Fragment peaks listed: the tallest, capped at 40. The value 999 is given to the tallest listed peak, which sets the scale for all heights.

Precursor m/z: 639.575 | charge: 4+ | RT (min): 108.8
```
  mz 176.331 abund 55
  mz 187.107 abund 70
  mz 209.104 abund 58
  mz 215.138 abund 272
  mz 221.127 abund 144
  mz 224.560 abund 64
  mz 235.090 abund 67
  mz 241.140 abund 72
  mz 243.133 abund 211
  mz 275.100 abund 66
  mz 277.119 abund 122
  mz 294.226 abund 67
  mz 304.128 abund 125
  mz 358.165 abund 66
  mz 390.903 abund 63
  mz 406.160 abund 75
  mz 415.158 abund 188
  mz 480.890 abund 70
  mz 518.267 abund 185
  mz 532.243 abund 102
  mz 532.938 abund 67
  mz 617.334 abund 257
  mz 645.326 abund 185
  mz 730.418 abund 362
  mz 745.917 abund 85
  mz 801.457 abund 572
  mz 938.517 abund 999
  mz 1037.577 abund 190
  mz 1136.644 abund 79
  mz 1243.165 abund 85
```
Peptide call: IEYGTVYSTFEEVVHALVNQTR, probability 0.90
Backbone bonds with an ion: 8 of 21
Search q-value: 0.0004
Peak identities:
```
  mz 176.331 abund 55 ?
  mz 187.107 abund 70 ?
  mz 209.104 abund 58 int. HA
  mz 215.138 abund 272 a2
  mz 221.127 abund 144 ?
  mz 224.560 abund 64 ?
  mz 235.090 abund 67 ?
  mz 241.140 abund 72 ?
  mz 243.133 abund 211 b2
  mz 275.100 abund 66 ?
  mz 277.119 abund 122 int. FE
  mz 294.226 abund 67 ?
  mz 304.128 abund 125 ?
  mz 358.165 abund 66 ?
  mz 390.903 abund 63 ?
  mz 406.160 abund 75 int. FEE
  mz 415.158 abund 188 ?
  mz 480.890 abund 70 ?
  mz 518.267 abund 185 y4
  mz 532.243 abund 102 ?
  mz 532.938 abund 67 ?
  mz 617.334 abund 257 y5
  mz 645.326 abund 185 b6-H2O
  mz 730.418 abund 362 y6
  mz 745.917 abund 85 ?
  mz 801.457 abund 572 y7
  mz 938.517 abund 999 y8
  mz 1037.577 abund 190 y9
  mz 1136.644 abund 79 y10
  mz 1243.165 abund 85 ?
```

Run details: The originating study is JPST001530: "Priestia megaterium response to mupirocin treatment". Taxonomy: Priestia megaterium NBRC 15308 = ATCC 14581. Proteomic analysis of Priestia megaterium cells on a Q Exactive mass spectrometer. Sample details: strain: NBRC 15308 (ATCC 14581). Proteolysis was carried out with trypsin. Instrument used: Q Exactive.